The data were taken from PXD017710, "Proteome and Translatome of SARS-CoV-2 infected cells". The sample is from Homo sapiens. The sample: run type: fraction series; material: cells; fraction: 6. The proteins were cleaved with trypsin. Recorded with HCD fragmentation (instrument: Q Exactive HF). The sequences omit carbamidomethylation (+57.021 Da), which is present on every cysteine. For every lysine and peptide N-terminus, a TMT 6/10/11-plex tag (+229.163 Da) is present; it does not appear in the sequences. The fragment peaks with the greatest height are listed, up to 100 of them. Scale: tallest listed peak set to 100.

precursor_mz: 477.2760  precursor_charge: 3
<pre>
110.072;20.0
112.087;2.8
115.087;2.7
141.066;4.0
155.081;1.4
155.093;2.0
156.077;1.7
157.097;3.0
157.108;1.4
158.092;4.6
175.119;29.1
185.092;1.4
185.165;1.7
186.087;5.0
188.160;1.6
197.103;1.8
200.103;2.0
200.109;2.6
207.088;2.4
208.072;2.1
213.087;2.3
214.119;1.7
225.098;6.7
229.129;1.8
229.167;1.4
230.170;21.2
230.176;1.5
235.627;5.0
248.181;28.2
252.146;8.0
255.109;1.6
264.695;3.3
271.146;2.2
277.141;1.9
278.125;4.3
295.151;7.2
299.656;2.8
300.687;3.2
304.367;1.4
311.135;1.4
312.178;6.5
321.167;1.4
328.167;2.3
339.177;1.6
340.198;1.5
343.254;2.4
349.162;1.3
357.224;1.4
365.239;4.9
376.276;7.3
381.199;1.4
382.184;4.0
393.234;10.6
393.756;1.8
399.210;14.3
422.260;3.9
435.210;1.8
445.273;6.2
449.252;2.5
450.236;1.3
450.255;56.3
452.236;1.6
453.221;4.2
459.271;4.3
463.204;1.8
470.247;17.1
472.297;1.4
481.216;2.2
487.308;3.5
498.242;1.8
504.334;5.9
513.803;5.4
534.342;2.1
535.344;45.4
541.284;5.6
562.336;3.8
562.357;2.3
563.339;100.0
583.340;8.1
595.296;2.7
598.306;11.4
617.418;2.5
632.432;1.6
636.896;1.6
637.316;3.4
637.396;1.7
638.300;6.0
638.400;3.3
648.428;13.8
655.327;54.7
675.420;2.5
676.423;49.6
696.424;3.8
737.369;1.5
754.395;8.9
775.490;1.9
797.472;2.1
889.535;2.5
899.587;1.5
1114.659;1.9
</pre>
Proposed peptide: YGLLVGGAASHR
Assignment confidence: 99%
Mass error: +1.5 ppm
Intensity explained: 76%
Cleavages seen: 11 of 11
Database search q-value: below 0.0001
Protein match: Nicotinate-nucleotide pyrophosphorylase [carboxylating] (QPRT, Q15274)
Taxon: Homo sapiens
Neutral mass: 1428.806 Da
Order not shown by the fragments: none
Annotated peaks: immonium H at 110.072, immonium R-NH3 at 112.087, int VG at 157.097, y1-H2O at 157.108, y1-NH3 at 158.092, y1 at 175.119, int GGA at 186.087, int SH-CO at 197.103, int GAA at 200.103, y3 2+ at 200.109, int SH-H2O at 207.088, int VGG at 214.119, int SH at 225.098, tag ion at 230.170, y4 2+ at 235.627, y5 2+ at 271.146, y2-NH3 at 295.151, y6 2+ at 299.656, y2 at 312.178, y7 2+ at 328.167, a1 at 365.239, y3-H2O at 381.199, y3-NH3 at 382.184, b1 at 393.234, y3 at 399.210, a2 at 422.260, b2 at 450.255, y4-H2O at 452.236, y4-NH3 at 453.221, y4 at 470.247, a3 at 535.344, y5 at 541.284, b3 at 563.339, y6 at 598.306, y7-H2O at 637.316, y7-NH3 at 638.300, a4 at 648.428, y7 at 655.327, b4 at 676.423, y8-NH3 at 737.369, y8 at 754.395, b5 at 775.490, b7 at 889.535